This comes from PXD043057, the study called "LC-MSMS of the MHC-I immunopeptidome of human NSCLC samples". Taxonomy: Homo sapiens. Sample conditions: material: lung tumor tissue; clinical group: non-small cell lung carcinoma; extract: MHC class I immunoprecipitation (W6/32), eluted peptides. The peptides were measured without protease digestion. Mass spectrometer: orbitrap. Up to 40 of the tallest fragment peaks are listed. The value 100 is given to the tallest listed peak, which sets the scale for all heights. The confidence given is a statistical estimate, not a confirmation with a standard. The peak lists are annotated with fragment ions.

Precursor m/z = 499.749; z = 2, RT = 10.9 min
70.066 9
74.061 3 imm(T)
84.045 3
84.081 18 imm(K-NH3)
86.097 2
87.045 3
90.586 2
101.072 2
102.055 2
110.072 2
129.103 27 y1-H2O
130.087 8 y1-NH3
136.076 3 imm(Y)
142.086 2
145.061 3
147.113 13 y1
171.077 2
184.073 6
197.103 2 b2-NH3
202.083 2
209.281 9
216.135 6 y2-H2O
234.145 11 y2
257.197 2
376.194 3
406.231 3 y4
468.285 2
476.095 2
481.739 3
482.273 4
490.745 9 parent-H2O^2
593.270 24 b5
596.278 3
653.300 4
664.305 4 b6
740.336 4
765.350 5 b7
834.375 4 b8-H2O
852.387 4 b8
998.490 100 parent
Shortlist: {"GRYTDATSK": 0.99}
Chemical formula: C41H67N13O16 | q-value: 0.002 | Source protein: DnaJ homolog subfamily C member 3 (DNAJC3, Q13217) | Location: 282-290 | Species: Homo sapiens | Neutral mass: 997.483 Da | Stretches of unproven order: G1-D5